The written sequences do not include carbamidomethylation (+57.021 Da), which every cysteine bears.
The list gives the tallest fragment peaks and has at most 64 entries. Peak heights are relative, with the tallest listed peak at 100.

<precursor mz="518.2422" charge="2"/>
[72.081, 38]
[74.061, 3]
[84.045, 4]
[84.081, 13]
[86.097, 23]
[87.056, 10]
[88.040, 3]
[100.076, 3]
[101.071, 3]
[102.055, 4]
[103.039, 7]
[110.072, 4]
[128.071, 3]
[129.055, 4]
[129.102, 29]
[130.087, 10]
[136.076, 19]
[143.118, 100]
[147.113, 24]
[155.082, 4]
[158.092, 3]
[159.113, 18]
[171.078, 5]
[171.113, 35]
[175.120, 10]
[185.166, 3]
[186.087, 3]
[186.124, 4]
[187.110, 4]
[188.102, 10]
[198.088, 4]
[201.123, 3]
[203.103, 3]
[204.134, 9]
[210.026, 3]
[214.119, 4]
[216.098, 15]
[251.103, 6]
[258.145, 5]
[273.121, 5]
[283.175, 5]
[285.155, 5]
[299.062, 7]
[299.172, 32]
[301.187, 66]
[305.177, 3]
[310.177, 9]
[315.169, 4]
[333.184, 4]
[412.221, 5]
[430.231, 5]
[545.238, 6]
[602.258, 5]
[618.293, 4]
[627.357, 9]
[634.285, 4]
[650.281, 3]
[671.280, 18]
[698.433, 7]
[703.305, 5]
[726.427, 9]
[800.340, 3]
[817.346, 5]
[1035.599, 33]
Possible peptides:
  AVNTGM[+31.9898]EPGK (85%)
Modifications: dioxidation on M6
Molecular formula: C41H70N12O17S
Calculated mass: 1034.4703 Da
Precursor error: -0.4 ppm
Precursor neutral mass: 1034.470 Da
Matched peaks:
- 147.113: y1
- 204.134: y2
- 301.187: y3
- 430.231: y4
- 650.281: y6
- 171.113: b2
- 285.155: b3
- 129.102: y1-H2O
- 130.087: y1-NH3
- 186.124: y2-H2O
- 187.110: y2-NH3
- 283.175: y3-H2O
- 412.221: y4-H2O
- 143.118: a2
- 155.082: int. PG
- 188.102: int. NT-CO
- 198.088: int. NT-H2O
- 214.119: int. VN
- 216.098: int. NT
- 273.121: int. NTG
- 315.169: int. VNT
- 72.081: immonium V
- 74.061: immonium T
- 84.045: immonium E-H2O
- 84.081: immonium K-NH3
- 87.056: immonium N
- 102.055: immonium E

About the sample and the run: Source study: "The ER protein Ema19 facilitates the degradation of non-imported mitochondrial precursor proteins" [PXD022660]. Organisms in this study: Chlamydomonas reinhardtii and Saccharomyces cerevisiae. Recorded for this sample: material: cell lysate; medium: full medium with 2% glucose; extract: GFP-Trap co-immunoprecipitation, on-bead tryptic digest. Digested with trypsin. Acquisition instrument: Q Exactive HF. Processing: isotope clusters collapsed and converted to charge 1; other peaks left as measured.